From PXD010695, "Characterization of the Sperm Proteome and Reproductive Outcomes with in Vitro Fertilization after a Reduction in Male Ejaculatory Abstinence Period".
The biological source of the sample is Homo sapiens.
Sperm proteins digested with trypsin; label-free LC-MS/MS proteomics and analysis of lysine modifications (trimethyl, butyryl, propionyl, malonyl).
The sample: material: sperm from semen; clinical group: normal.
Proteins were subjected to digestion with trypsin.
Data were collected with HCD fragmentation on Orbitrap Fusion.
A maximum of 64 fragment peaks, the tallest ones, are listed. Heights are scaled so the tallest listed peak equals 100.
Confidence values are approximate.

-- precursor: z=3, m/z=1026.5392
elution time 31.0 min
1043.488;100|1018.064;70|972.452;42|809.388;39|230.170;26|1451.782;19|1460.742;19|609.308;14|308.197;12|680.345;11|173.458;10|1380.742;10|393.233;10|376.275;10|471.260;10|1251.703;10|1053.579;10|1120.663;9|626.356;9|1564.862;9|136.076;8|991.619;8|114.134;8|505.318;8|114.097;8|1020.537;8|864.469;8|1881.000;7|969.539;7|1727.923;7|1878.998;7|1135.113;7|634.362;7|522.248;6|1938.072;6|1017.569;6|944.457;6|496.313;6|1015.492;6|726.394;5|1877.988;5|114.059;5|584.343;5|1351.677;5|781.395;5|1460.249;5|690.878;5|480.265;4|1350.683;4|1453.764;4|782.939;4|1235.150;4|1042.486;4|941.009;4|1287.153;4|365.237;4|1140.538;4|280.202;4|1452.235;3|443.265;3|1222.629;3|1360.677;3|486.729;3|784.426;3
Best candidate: [TMT6plex]-YSEAEYAPPIYIAEMEK[TMT6plex]EEK[TMT6plex] [confident, 99%]
Formula: C132[13C]12H220N25[15N]3O43S; Cleavages seen: 18 of 19; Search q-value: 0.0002; Measured neutral mass: 3076.596 Da; Residues the ladder does not order: P9-I10
Ions assigned:
- 136.076: imm(Y)
- 230.170: cleaved tag
- 308.197: int(PPI)
- 365.237: a1
- 376.275: y1
- 393.233: b1
- 471.260: int(PPIY)
- 480.265: b2
- 496.313: y4(2+)
- 505.318: y2
- 584.343: int(PPIYI)
- 609.308: b3
- 626.356: y6(2+)
- 634.362: y3
- 680.345: b4
- 690.878: y7(2+)
- 726.394: y8(2+)
- 781.395: a5
- 782.939: y9(2+)
- 809.388: b5
- 864.469: y10(2+)
- 944.457: a6
- 969.539: y12(2+)
- 972.452: b6
- 991.619: y4
- 1015.492: a7
- 1018.064: y13(2+)
- 1020.537: p-18(3+)
- 1043.488: b7
- 1053.579: y14(2+)
- 1120.663: y5
- 1135.113: y15(2+)
- 1140.538: b8
- 1222.629: b17(2+)
- 1235.150: y17(2+)
- 1251.703: y6
- 1287.153: b18(2+)
- 1350.683: b10
- 1351.677: b19(2+)
- 1380.742: y7
- 1451.782: y8
- 1564.862: y9
- 1727.923: y10
- 1938.072: y12